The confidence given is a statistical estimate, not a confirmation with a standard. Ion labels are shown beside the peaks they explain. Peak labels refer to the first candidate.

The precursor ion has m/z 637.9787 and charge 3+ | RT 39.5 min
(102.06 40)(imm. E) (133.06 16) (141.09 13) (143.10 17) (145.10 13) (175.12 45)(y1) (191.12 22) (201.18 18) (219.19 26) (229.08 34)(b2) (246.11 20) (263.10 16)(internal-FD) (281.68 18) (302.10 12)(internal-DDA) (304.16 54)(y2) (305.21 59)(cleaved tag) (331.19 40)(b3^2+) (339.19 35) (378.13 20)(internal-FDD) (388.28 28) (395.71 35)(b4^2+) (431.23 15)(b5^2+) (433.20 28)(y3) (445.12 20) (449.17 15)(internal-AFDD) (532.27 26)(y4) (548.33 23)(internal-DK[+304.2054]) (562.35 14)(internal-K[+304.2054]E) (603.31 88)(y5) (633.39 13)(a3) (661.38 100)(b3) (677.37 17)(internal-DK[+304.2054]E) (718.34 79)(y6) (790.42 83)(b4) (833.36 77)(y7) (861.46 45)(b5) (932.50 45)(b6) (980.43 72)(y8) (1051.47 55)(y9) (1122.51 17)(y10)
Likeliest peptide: [+42.0106]-ADK[+304.2054]EAAFDDAVEER (almost certain, 99%)
Formula: C74[13C]7H126N21[15N]O31
Explained intensity: 83%
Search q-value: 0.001
Protein match: RB binding protein 4, chromatin remodeling factor (Rbbp7, A0A8I6AQI0)
Position in protein: 2-15
Measured neutral mass: 1910.914 Da
Order not fixed by the main ion series: A1-D2

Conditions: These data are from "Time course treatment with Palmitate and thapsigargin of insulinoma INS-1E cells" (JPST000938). The sample was obtained from Rattus rattus. Experimental condition: material: INS-1E insulinoma cells; strain: INS-1E. Protein digestion was performed with trypsin. Fragment spectra were generated by HCD and measured on LTQ Orbitrap Velos.